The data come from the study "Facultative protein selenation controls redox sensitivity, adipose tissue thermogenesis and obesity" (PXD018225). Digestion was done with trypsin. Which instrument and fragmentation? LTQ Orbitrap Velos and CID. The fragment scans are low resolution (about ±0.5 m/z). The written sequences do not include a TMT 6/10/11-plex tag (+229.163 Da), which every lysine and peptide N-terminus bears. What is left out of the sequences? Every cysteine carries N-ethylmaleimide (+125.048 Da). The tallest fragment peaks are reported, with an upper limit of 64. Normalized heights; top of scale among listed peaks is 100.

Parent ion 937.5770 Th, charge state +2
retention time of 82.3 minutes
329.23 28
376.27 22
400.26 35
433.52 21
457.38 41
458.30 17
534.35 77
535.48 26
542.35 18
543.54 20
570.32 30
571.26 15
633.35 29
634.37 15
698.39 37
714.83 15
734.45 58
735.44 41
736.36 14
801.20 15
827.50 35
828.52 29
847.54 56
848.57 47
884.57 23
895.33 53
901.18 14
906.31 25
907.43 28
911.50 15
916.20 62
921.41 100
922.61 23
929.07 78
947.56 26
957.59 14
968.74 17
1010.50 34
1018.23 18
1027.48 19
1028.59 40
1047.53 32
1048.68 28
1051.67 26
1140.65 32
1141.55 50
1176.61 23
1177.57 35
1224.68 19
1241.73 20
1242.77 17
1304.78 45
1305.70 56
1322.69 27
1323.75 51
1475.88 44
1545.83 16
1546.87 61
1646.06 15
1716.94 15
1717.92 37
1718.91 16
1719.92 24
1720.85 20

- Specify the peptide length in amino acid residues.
  The peptide is 14 residues long.

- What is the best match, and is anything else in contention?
  VAGIQETVLTVTGK
Conf.: very high, 99%

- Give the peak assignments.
  534.35	y3
734.45	y5
847.54	y6
1323.75	b11-NH3
1304.78	y10
457.38	b3
698.39	b5
827.50	b6
400.26	b2
1047.53	y8
1140.65	b9
570.32	b4
633.35	y4
329.23	b1
1322.69	b11-H2O
535.48	y3 isotope
1176.61	y9
376.27	y1
1241.73	b10
1027.48	b8
1224.68	b10-NH3
542.35	a4
1242.77	b10 isotope
458.30	b3 isotope
1545.83	y13
634.37	y4 isotope
911.50	b7-NH3
571.26	b4 isotope

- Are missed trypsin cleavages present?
  Zero.

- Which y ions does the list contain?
  y1, y3, y4, y5, y6, y8, y9, y10 and y13.